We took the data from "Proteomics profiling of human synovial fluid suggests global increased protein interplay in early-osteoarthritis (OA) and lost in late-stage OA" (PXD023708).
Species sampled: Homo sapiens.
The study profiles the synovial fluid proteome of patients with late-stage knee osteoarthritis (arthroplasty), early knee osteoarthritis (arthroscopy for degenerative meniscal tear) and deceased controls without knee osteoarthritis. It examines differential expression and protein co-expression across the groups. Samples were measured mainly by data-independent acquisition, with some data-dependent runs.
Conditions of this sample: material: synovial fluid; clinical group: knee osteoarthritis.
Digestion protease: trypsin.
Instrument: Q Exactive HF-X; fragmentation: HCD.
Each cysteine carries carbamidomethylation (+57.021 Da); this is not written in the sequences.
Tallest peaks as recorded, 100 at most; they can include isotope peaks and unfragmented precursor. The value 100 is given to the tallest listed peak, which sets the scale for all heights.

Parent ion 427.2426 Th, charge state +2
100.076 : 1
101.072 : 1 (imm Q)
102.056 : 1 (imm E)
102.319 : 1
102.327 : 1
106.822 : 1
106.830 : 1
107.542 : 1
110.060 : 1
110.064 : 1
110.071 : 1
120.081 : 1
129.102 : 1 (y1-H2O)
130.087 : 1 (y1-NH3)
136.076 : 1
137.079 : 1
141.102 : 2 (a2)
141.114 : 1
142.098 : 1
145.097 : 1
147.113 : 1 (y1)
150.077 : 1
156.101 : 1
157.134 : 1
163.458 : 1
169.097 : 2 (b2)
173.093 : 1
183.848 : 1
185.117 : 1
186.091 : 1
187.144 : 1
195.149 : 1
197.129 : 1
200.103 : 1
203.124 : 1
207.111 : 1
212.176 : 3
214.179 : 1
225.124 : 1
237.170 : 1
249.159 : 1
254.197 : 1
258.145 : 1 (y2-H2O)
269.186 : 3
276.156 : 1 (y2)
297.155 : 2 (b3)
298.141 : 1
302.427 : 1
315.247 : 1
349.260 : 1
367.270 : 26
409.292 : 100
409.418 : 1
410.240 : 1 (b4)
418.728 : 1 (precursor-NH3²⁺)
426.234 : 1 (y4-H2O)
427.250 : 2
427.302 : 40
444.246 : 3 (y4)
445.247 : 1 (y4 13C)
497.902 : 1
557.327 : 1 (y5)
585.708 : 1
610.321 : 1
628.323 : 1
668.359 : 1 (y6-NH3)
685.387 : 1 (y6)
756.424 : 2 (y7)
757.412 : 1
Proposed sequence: PAQLPAEK
Probability: 0.85
Elemental formula: C38H64N10O12
Calculated mass: 852.4705 Da
Protein: Extracellular matrix protein 1 (ECM1, Q16610)
Location: 93-100
Measured neutral mass: 852.471 Da
Peptide ends: one end was not made by the enzyme